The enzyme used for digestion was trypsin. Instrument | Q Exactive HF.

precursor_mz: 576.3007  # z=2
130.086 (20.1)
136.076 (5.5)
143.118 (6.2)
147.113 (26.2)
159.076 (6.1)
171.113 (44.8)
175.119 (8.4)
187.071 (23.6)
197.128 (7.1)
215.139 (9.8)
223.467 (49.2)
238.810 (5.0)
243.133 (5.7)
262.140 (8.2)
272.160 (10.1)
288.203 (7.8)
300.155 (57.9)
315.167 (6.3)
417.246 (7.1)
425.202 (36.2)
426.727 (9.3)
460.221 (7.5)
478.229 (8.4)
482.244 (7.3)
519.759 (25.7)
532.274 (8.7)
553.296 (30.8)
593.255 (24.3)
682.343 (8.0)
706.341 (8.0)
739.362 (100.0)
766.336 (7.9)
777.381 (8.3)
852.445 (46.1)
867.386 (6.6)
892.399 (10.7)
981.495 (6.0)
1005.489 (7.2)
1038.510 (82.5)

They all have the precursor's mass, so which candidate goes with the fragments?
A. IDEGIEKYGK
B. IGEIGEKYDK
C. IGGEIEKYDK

IGEIGEKYDK, option B. Ion matches (b and y): 4 for A, 14 for B and 10 for C.

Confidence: confident, 99%
Peak labels:
  130.09 y1-NH3
  136.08 imm. Y
  143.12 a2
  147.11 y1
  159.08 int(GE-CO)
  171.11 b2
  187.07 int(GE)
  215.14 int(EI-CO)
  243.13 int(EI)
  262.14 y2
  272.16 a3
  300.16 b3
  315.17 int(GEK)
  425.20 y3
  426.73 y7++
  478.23 int(GEKY)
  482.24 y8-H2O++
  519.76 y9++
  553.30 y4
  682.34 y5
  739.36 y6
  852.45 y7
  981.50 y8
  1005.49 b9
  1038.51 y9